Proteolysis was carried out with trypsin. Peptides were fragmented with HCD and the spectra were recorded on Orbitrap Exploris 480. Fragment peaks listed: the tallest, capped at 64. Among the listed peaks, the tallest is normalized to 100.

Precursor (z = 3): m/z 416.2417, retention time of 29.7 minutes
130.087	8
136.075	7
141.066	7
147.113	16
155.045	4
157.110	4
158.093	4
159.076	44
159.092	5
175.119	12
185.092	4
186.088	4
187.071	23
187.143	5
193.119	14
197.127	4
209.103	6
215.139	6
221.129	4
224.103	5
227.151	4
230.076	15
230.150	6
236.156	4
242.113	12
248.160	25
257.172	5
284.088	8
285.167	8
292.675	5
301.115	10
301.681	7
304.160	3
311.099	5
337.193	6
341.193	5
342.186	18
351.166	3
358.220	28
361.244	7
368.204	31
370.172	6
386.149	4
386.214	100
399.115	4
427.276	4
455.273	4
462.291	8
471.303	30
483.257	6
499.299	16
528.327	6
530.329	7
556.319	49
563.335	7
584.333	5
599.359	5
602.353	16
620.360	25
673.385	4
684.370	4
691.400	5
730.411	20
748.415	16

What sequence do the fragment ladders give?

With a charge of 3+, the precursor at m/z 416.2417 amounts to 1245.703 Da as a neutral molecule.

Series: y; read from: C-terminus; start: water plus a proton (19.018):
y1 147.113: +128.095 = K
y2 248.160: +101.047 = T
y3 361.244: +113.084 = L/I
y4 462.291: +101.047 = T
y5 563.335: +101.044 = T
y6 620.360: +57.025 = G
y7 691.400: +71.040 = A
y8 748.415: +57.015 = G
Delta mass, final y ion to intact peptide (MH+): 498.30 = a gap, not read here

b-ion series, N-terminus onward, starting at 1.007 (a proton):
b ion 285.167: +284.160 = perhaps Q + R (order unknown)
b ion 386.214: +101.047 = T
b ion 499.299: +113.085 = L/I
b ion 556.319: +57.020 = G

The steps fix [gap 284.160]TLGAGTTLTK, where a mass stands for residues that they leave open. Mass does not tell L from I, so L stands for either.

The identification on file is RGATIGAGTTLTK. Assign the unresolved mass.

Gap 284.160 -> RGA (284.160)
Its calculated mass is 1245.704 Da, and the precursor gives 1245.703.

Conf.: firm
Fragment annotation: 130.087 is y1-NH3, 141.066 is int(GT-H2O), 147.113 is y1, 159.076 is int(GT), 186.088 is int(GAG), 187.143 is int(TI-CO), 197.127 is int(TI-H2O), 215.139 is int(TI), 230.150 is y2-H2O, 248.160 is y2, 257.172 is a3, 285.167 is b3, 301.681 is y6-H2O^2, 358.220 is a4, 361.244 is y3, 368.204 is b4-H2O, 386.214 is b4, 462.291 is y4, 471.303 is a5, 499.299 is b5, 528.327 is a6, 556.319 is b6, 563.335 is y5, 602.353 is y6-H2O, 620.360 is y6, 673.385 is y7-H2O, 691.400 is y7, 730.411 is y8-H2O, 748.415 is y8